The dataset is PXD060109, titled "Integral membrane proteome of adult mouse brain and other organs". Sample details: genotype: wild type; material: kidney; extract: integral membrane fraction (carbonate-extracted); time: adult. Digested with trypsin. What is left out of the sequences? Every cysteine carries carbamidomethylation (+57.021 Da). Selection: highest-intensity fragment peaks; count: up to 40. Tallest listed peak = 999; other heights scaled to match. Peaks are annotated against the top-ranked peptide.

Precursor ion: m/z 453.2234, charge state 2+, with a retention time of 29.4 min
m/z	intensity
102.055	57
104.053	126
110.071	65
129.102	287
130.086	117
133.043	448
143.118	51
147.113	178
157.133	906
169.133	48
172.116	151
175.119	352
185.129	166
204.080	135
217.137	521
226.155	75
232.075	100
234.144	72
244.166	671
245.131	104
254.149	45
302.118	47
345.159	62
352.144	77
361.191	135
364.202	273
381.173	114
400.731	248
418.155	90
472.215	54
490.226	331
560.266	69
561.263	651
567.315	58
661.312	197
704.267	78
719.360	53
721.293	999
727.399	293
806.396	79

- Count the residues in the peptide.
  It has 9 residues.

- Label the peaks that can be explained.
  {"y1 +K": 147.113, "y2 +P": 244.166, "y6": 560.266, "y7 +T": 661.312, "b2 +ML": 245.131, "b5 +TGS": 490.226, "y1-H2O": 129.102, "y1-NH3": 130.086, "y2-H2O": 226.155, "b5-H2O": 472.215, "a2": 217.137, "Imm-M": 104.053}

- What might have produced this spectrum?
  * MLTGSGDPK | almost certain, 99%

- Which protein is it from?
  Cytochrome b-c1 complex subunit 6, mitochondrial (Uqcrh, P99028), residues 9 to 17.

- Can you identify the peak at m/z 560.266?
  The signal at m/z 560.266 corresponds to y6, namely the last 6 residues (GSGDPK), charge 1+.

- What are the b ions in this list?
  b2 and b5.

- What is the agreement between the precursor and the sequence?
  The mass error is -0.2 ppm, as the calculated m/z is 453.2235.